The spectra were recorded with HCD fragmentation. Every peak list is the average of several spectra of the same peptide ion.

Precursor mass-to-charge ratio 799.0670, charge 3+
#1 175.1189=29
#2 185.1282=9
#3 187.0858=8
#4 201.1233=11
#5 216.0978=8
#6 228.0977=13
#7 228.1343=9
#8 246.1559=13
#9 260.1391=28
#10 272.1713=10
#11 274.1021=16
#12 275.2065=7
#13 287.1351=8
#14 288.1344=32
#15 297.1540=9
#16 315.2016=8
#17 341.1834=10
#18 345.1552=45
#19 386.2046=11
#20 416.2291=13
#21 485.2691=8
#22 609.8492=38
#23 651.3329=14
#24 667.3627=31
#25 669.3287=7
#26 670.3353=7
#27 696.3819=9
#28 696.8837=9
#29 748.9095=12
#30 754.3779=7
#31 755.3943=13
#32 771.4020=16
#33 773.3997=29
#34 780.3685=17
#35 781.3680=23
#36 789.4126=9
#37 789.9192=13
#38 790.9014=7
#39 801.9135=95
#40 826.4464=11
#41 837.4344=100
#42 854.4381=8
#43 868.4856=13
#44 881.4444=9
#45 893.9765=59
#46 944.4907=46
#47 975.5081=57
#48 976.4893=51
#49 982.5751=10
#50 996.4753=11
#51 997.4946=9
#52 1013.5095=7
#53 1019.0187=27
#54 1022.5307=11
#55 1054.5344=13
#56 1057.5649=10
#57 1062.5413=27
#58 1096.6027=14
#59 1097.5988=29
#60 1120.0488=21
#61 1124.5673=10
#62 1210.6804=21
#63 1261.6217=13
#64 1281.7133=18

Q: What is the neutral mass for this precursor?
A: The expression (m/z − 1.00728) × 3 evaluates to 2394.179 Da.

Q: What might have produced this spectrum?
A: TWGVPM(ox)SLFVHKDTEELHPR
Confidence: confident

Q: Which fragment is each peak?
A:
175.1189  y1
272.1713  y2
881.4444  y7
996.4753  y8
1124.5673  y9
1261.6217  y10
754.3779  y12(2+)
854.4381  y14(2+)
976.4893  y16(2+)
1054.5344  y18(2+)
288.1344  b2
345.1552  b3
801.9135  y13-H2O(2+)
944.4907  y16-CH4SO(2+)
1022.5307  y18-CH4SO(2+)
260.1391  a2
997.4946  y8 isotope

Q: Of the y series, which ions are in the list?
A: y1, y2, y7, y8, y9, y10, y12, y14, y16 and y18.

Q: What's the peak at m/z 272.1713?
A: The ion at m/z 272.1713 is y2, corresponding to the last 2 residues (PR), charge 1+.

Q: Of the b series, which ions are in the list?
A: b2 and b3.

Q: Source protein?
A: Isoleucine--tRNA ligase (ileS, P00956), residues 469 to 488.